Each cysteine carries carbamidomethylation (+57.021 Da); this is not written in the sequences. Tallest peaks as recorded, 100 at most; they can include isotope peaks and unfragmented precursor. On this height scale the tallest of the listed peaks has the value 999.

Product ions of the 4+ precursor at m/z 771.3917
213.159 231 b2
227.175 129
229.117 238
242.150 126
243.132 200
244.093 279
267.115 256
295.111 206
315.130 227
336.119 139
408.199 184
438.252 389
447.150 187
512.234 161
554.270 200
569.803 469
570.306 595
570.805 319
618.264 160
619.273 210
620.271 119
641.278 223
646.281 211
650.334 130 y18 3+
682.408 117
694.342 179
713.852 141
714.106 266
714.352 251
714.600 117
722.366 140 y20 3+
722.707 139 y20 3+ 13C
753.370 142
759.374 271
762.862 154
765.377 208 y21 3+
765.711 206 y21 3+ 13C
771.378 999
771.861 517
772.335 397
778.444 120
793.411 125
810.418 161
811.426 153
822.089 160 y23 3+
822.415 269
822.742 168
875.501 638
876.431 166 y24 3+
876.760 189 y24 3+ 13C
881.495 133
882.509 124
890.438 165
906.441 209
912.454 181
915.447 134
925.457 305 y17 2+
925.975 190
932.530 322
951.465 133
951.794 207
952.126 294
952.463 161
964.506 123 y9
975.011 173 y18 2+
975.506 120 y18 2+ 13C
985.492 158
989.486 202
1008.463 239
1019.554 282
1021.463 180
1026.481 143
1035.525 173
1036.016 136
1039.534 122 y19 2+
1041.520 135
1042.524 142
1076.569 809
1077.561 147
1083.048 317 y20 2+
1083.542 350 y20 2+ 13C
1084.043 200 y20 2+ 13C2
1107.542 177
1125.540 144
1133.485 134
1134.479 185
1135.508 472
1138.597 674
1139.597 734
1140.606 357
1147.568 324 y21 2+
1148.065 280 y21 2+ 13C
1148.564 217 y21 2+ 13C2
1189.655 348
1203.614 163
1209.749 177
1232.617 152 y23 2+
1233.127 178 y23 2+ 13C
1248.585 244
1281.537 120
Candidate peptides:
1. LVQDYGLESEVAQHLATTYGDKAFEVAK (fairly high)
Calculated monoisotopic mass: 3081.5295 Da | Precursor mass error: +2.7 ppm | Share of listed intensity explained: 19% | Precursor neutral mass: 3081.538 Da

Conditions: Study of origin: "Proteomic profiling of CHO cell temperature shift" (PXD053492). The sample was taken from Cricetulus griseus. Sample conditions: strain: CHO-K1 (monoclonal antibody producing); material: cells; medium: SFM-II; treatment: 37 °C (no shift). Proteins were cut into peptides with trypsin. Tandem mass spectra were obtained on Orbitrap Eclipse by means of HCD fragmentation.